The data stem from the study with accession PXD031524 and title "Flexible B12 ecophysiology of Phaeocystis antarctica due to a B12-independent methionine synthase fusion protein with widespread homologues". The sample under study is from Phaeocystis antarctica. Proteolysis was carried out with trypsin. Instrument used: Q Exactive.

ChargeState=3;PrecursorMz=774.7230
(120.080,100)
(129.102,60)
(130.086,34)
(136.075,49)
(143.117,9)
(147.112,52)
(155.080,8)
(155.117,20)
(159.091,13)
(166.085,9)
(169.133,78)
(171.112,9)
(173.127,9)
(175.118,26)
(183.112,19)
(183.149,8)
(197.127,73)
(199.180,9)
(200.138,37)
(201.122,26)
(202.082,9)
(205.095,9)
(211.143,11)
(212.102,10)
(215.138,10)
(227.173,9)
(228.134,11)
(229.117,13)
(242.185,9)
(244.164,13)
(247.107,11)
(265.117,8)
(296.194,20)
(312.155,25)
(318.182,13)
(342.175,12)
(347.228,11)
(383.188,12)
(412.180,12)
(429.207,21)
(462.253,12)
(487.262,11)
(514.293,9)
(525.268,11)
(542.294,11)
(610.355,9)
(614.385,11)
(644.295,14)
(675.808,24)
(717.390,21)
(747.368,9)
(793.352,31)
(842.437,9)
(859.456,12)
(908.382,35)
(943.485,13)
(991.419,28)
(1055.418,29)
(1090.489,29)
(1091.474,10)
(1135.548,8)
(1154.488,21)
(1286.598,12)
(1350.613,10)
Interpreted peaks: y1 +K (147.112), y3 +SI (347.228), y4 +D (462.253), y7 +TDD (793.352), y8 +D (908.382), y9 +M[Oxidation] (1055.418), y10 +V (1154.488), y12 +PV (1350.613), y12++ (675.808), b2 +LS (201.122), b4 +NN (429.207), b5 +L (542.294), b8 +IFG (859.456), y1-H2O (129.102), y1-NH3 (130.086), y2-H2O (242.185), y9-CH4SO (991.419), y10-CH4SO (1090.489), y12-CH4SO (1286.598), b2-H2O (183.112), b4-NH3 (412.180), b5-NH3 (525.268), b8-NH3 (842.437), a2 (173.127), a5 (514.293), internal PVV (296.194), internal IFG (318.182), internal NNL (342.175), immonium F (120.080)
Suggested sequence: LSNNLIFGLPVVM[Oxidation]DTDDDSIK
Probability: 99%
Modifications: oxidation on M13; Mass error: +0.5 ppm; Share of listed intensity explained: 53%; Bonds covered: 12 of 20; Protein match: Sulfate adenylyltransferase (PANT1444_LOCUS11596, A0A7S0HQS1); Residues: 102-122; Species: Phaeocystis antarctica; Observed mass: 2321.147 Da